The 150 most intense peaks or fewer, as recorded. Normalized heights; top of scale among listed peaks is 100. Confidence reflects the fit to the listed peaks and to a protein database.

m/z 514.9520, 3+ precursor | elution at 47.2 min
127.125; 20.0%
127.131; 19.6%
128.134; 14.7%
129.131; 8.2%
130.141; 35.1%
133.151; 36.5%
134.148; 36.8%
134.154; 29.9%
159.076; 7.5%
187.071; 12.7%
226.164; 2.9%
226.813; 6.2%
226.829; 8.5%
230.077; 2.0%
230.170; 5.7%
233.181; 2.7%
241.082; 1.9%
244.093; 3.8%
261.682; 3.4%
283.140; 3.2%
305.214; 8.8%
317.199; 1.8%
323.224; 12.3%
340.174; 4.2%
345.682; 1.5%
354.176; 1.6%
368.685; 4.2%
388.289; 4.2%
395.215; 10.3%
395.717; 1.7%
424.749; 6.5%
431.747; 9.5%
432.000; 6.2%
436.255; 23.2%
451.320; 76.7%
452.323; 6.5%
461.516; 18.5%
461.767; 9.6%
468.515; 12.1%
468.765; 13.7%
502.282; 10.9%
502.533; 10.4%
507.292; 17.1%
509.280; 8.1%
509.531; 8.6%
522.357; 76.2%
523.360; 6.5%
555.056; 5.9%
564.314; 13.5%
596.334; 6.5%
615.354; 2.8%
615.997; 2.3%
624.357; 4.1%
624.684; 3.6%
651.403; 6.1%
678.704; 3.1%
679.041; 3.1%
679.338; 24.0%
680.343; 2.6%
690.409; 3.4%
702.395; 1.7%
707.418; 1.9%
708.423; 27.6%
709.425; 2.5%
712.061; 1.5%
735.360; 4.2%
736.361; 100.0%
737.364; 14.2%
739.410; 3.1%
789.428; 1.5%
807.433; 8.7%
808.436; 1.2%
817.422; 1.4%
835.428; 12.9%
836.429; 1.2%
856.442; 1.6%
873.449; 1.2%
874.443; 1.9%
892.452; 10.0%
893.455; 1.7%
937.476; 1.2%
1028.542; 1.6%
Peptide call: [TMTpro]-MAGDGVGEAK[TMTpro] - 0.99
Formula: C53[13C]14H113N13[15N]4O21S | Bond coverage: 9 of 9 | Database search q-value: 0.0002 | Measured neutral mass: 1541.834 Da | Order taken from the database: none
Fragment annotation: 451.32 [y(1) +K[TMTpro]], 226.16 [y(1)^2], 522.36 [y(2) +A], 261.68 [y(2)^2], 651.40 [y(3) +E], 708.42 [y(4) +G], 436.26 [b(1) +[TMTpro]-M], 507.29 [b(2) +A], 564.31 [b(3) +G], 679.34 [b(4) +D], 736.36 [b(5) +G], 835.43 [b(6) +V], 892.45 [b(7) +G], 317.20 [y(3)-H2O^2], 690.41 [y(4)-H2O], 817.42 [b(6)-H2O], 874.44 [b(7)-H2O], 807.43 [a(6)], 509.28 [prec-NH3^3], 159.08 [internal GE-CO], 187.07 [internal GE], 230.08 [internal GDG], 244.09 [internal AGD], 305.21 [tag ion], 127.13 [reporter], 127.13 [reporter], 128.13 [reporter], 129.13 [reporter], 130.14 [reporter], 133.15 [reporter], 134.15 [reporter], 134.15 [reporter], 452.32 [y(1) M+1], 523.36 [y(2) M+1], 680.34 [b(4) M+1], 709.43 [y(4) M+1], 737.36 [b(5) M+1], 808.44 [a(6) M+1], 836.43 [b(6) M+1], 893.46 [b(7) M+1]

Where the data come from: Digestion was done with trypsin. These spectra were measured on Orbitrap Fusion Lumos.